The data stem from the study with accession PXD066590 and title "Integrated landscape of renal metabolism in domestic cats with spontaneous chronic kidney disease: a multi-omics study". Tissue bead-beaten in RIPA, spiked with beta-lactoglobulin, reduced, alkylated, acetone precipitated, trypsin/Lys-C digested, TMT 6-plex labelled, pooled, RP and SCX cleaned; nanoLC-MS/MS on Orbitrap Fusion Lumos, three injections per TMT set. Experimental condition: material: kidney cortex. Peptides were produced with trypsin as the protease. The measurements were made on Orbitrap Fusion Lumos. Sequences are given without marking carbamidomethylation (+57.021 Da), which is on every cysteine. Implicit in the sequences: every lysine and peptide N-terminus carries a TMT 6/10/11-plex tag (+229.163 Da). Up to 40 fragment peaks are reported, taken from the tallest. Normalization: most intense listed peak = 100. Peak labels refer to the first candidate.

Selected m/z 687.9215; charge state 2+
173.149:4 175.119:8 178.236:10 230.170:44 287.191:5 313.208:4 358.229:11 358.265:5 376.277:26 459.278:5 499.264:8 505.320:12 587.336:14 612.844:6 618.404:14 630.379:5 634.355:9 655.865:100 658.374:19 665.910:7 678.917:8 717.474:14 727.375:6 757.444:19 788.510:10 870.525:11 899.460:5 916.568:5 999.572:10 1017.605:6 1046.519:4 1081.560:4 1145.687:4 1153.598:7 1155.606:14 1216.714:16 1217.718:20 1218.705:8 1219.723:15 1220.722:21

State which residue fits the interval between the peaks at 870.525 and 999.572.
Observed difference: 129.047. Matching residue: glutamate (E). Residue mass: 129.043.

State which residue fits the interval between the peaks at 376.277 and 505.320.
Observed difference: 129.043. Matching residue: glutamate (E). Residue mass: 129.043.

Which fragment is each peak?
mz,ion
376.277,y1
505.320,y2
287.191,b1
358.229,b2
870.525,b7
999.572,b8
358.265,y1-H2O
678.917,precursor-H2O 2+
230.170,intact tag

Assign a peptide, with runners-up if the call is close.
GAVVVNTEK
Certainty: strong, 90%
Likely also present: WLEVLEK (2+, m/z 687.92): y3 618.404, b3 658.374, y4 717.474, b4 757.444